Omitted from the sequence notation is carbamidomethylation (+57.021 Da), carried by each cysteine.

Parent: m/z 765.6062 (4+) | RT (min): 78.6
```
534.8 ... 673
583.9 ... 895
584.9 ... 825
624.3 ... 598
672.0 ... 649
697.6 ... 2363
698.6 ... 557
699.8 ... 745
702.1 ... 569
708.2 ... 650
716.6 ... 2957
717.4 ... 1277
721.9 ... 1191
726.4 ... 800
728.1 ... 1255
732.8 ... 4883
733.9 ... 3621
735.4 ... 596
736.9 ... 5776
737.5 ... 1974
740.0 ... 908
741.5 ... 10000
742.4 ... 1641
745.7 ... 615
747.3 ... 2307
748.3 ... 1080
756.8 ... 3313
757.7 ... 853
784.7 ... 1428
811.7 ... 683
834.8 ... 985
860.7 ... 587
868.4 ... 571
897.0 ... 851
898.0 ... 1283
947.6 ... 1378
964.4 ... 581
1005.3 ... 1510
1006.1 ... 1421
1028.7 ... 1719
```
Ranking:
#1 VRHFSQS(+79.97)EDTGNEVFGALHEEQPLPR, probability 45%
#2 VRHFS(+79.97)QSEDTGNEVFGALHEEQPLPR, probability 45%
The doubt is over which residue is modified.
Protein match: Ral GTPase-activating protein subunit alpha-1 (Ralgapa1, Q6GYP7)
Residues: 768-793
Species: Mus musculus
Neutral mass: 3058.396 Da
Marked peaks (first sequence): 534.8 b9-H3PO4++, 583.9 b9++, 697.6 y12++, 735.4 b13-H3PO4++, 741.5 p-H3PO4++++, 747.3 y13++, 897.0 y16++, 947.6 y17++, 1005.3 y8 or y18++

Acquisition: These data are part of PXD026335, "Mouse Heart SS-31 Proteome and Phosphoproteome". The sample under study is from Mus musculus. Sample details: material: heart; extract: phosphopeptide enrichment (Fe-IMAC); method: LTQ Orbitrap Velos, CID ion trap MS/MS. The digest was prepared with trypsin. These are CID spectra. Fragment masses are of low resolution, good to about 0.5 m/z.